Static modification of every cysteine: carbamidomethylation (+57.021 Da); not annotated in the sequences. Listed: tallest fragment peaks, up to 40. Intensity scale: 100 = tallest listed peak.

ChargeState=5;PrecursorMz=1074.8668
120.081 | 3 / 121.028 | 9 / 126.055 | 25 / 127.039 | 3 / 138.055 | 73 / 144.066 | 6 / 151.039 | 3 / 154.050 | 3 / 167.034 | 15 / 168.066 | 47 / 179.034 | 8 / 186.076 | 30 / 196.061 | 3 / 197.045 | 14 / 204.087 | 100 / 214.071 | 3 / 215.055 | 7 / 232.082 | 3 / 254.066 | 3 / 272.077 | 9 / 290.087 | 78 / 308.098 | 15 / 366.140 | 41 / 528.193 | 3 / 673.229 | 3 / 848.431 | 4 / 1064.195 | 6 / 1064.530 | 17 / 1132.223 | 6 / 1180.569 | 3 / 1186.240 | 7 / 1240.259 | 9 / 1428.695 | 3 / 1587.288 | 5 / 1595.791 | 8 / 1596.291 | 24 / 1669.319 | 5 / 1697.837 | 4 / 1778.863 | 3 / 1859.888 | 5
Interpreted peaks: none
Likeliest peptide: unassigned

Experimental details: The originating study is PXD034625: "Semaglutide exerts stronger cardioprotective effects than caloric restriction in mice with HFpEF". Source organism: Mus musculus. The sample: material: blood plasma. Enzymatic digestion was performed using trypsin. MS2 fragmentation method: HCD.